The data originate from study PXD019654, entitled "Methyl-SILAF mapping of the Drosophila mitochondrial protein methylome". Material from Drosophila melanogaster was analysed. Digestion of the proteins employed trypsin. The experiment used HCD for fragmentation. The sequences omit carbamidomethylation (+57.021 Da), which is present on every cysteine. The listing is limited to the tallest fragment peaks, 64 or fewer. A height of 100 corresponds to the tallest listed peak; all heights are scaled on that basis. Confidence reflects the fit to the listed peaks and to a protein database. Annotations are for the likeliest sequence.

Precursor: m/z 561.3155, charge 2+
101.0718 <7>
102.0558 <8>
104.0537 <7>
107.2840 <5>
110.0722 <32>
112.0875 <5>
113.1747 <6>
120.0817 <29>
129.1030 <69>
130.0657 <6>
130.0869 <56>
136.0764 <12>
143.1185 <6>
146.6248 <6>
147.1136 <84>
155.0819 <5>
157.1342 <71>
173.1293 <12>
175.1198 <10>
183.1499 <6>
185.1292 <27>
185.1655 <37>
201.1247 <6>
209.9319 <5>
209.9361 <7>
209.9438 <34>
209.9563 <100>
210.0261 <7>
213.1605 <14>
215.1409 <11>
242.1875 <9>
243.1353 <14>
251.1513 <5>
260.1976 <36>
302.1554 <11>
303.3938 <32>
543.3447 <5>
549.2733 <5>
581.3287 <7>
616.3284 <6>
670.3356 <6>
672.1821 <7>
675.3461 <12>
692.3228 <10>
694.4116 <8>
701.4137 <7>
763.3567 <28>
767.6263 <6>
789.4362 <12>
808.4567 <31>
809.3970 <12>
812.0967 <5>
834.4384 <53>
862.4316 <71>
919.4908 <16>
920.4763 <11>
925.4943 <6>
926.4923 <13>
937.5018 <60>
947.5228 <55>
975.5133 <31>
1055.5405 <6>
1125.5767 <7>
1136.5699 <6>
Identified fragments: [(147.11, "y1"), (260.20, "y2"), (581.33, "y5"), (694.41, "y6"), (808.46, "y7"), (937.50, "y8"), (185.13, "b2"), (692.32, "b6"), (763.36, "b7"), (862.43, "b8"), (975.51, "b9"), (129.10, "y1-H2O"), (130.09, "y1-NH3"), (242.19, "y2-H2O"), (919.49, "y8-H2O"), (920.48, "y8-NH3"), (157.13, "a2"), (834.44, "a8"), (947.52, "a9"), (185.17, "int(VL-CO)"), (213.16, "int(VL)"), (215.14, "int(LE-CO)"), (243.14, "int(LE)"), (102.06, "imm E")]
Likeliest peptide: ALENLEAVLK with a sodium ion in place of a proton (+21.982 Da); the site is not settled 0.90
Protein's organism: Drosophila melanogaster; Precursor neutral mass: 1120.616 Da